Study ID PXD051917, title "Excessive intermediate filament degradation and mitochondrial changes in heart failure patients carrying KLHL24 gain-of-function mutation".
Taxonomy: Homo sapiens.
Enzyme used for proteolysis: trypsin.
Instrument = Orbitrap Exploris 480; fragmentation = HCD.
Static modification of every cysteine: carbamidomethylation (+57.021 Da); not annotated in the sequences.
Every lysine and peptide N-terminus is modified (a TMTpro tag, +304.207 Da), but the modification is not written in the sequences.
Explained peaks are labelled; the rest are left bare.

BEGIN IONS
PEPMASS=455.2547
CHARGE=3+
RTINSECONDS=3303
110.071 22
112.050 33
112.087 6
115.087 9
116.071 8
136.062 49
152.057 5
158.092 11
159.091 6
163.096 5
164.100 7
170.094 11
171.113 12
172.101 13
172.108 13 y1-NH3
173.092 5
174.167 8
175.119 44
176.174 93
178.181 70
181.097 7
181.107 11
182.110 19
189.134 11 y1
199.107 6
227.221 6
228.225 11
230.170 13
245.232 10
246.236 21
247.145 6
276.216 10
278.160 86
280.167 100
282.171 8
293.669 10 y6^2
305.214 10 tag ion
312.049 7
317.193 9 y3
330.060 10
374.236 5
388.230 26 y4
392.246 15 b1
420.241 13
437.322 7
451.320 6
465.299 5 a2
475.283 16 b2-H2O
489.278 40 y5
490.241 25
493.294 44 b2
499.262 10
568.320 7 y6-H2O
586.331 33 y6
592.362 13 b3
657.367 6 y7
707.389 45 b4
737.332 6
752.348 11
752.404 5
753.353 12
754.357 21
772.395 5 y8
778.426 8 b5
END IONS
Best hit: STVDAPTAAGR[Methyl]
Confidence in the match: fairly high, 85%
Precursor error: -0.4 ppm; Explained intensity: 27%; Backbone bonds with an ion: 9 of 10; Species: Homo sapiens; Precursor neutral mass: 1362.742 Da; Residues the ladder does not order: A9-G10